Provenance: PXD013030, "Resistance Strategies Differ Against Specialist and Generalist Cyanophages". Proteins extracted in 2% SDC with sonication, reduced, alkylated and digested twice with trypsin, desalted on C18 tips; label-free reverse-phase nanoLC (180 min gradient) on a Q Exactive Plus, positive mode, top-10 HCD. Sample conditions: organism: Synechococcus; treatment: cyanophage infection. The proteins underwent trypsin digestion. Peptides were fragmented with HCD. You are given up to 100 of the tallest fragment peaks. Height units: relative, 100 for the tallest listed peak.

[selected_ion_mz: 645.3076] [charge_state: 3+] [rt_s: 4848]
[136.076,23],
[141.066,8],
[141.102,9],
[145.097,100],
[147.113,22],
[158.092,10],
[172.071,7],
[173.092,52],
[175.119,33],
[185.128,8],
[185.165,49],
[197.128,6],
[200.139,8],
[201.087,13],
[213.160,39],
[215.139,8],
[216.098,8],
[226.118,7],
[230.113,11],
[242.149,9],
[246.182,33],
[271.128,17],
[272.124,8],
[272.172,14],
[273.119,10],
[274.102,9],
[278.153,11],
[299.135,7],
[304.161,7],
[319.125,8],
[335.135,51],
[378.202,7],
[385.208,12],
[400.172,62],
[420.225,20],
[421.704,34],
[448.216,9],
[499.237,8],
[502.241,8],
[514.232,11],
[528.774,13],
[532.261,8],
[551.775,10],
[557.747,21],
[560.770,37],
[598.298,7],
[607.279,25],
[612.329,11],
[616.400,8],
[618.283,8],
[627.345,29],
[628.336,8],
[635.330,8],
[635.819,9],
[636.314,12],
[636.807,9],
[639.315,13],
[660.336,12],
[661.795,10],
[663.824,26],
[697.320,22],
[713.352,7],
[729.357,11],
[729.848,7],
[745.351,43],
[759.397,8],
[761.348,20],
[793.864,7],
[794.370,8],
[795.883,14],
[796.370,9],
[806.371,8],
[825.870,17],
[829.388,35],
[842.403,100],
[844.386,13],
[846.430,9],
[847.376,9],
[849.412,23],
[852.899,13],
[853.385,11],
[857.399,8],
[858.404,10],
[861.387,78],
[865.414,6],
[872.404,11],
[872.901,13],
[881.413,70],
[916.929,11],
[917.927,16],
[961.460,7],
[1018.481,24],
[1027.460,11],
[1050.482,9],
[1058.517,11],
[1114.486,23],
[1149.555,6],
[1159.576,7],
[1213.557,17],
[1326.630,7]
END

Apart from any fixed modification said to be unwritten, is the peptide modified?
Yep: oxidation on M13.

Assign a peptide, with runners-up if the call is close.
TAGNTYLVSGKDM[Oxidation]SSQMK
Match confidence: 95%

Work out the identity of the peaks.
mz,ion
147.113,y(1)
278.153,y(2)
1027.460,y(9)
514.232,y(9) 2+
1114.486,y(10)
557.747,y(10) 2+
1213.557,y(11)
607.279,y(11) 2+
1326.630,y(12)
663.824,y(12) 2+
745.351,y(13) 2+
795.883,y(14) 2+
852.899,y(15) 2+
881.413,y(16) 2+
916.929,y(17) 2+
173.092,b(2)
230.113,b(3)
1050.482,y(10)-CH4SO
1149.555,y(11)-CH4SO
713.352,y(13)-CH4SO 2+
844.386,y(15)-NH3 2+
849.412,y(16)-CH4SO 2+
872.404,y(16)-H2O 2+
872.901,y(16)-NH3 2+
145.097,a(2)
273.119,internal GNT
378.202,internal TYL
136.076,imm(Y)

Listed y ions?
y1, y2, y9, y10, y11, y12, y13, y14, y15, y16 and y17.

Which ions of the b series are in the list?
b2 and b3.

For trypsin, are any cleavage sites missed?
1 found, after K11.

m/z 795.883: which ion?
The m/z 795.883 peak is y(14) 2+, meaning the last 14 residues (TYLVSGKDMSSQMK), charge 2+.